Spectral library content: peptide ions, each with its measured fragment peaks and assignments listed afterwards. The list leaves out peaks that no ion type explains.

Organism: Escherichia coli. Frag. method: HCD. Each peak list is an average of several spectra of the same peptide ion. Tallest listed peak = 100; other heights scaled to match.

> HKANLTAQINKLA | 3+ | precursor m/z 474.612
101.072 23 Imm-Q
110.072 100 Imm-H
203.140 15 y2+
266.162 16 b2+
273.663 13 b5-H2O++
274.155 24 b5-NH3++
282.668 6 b5++
313.189 8 int AQI
324.187 34 b6-H2O++
324.682 19 b6-NH3++
331.236 19 y3+
333.193 19 b6++
337.197 14 b3+
359.706 15 b7-H2O++
360.202 12 b7-NH3++
368.712 17 b7++
423.735 10 b8-H2O++
424.231 10 b8-NH3++
432.741 17 b8++
445.280 25 y4+
451.243 15 b4+
469.318 19 int INKL
536.333 7 a5+
558.367 22 y5+
564.330 18 b5+
647.365 7 b6-H2O+
665.377 11 b6+
669.403 25 y6-NH3+
686.423 13 y6+
736.414 13 b7+
757.462 20 y7+
864.473 16 b8+
Est. probability: 99%

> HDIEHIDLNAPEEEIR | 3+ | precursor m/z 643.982
141.102 2 int AP-CO
158.092 6 y1-NH3+
169.097 2 int AP
175.119 26 y1+
199.108 6 int PE-CO
200.139 8 int LN-CO
223.155 2 int HI-CO
227.102 8 int PE
228.134 7 int LN
251.150 4 int HI
253.093 20 b2+
267.109 3 int EH
271.176 4 y2-NH3+
288.203 51 y2+
316.643 32 b5++
343.161 3 int DLN
348.167 5 b3-H2O+
356.145 4 int PEE
366.177 10 b3+
373.185 8 b6++
386.695 22 y6++
417.245 7 y3+
430.698 100 b7++
485.188 6 int PEEE
487.241 14 b8++
544.262 25 b9++
546.288 17 y4+
579.780 10 b10++
604.284 13 a5+
632.278 37 b5+
657.319 4 y5-H2O+
675.330 17 y5+
717.369 3 a6+
745.364 8 b6+
755.359 5 y6-NH3+
772.383 95 y6+
843.421 26 y7+
860.388 11 b7+
940.437 6 y8-NH3+
957.464 29 y8+
973.472 4 b8+
1070.548 14 y9+
1158.552 5 b10+
1168.549 6 y10-NH3+
1185.574 22 y10+
1298.657 3 y11+
Est. probability: 99%

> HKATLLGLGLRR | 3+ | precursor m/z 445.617
110.072 97 Imm-H
112.087 3 Imm-R-NH3
145.097 2 int AT-CO
173.092 2 int AT
175.119 15 y1+
187.144 2 int TL-CO
199.181 2 int LL-CO
200.140 1 int KA
215.139 1 int TL
227.176 1 int LL
248.150 7 b2-H2O+
266.161 10 b2+
268.165 5 int ATL-H2O
286.176 1 int ATL
307.709 1 y5++
319.187 2 b3-H2O+
336.219 3 y6++
337.198 1 b3+
392.761 3 y7++
399.931 3 y11+++
439.614 6 precursor-H2O+++
449.303 4 y8++
484.299 5 y4-NH3+
499.827 14 y9++
526.341 4 y10-H2O++
535.346 100 y10++
551.331 2 b5+
580.867 1 b11++
590.389 3 y11-H2O++
590.882 6 y11-NH3++
597.382 1 y5-NH3+
599.393 65 y11++
654.404 9 y6-NH3+
671.431 5 y6+
721.435 2 b7+
767.488 4 y7-NH3+
784.515 2 y7+
880.570 1 y8-NH3+
Est. probability: 99%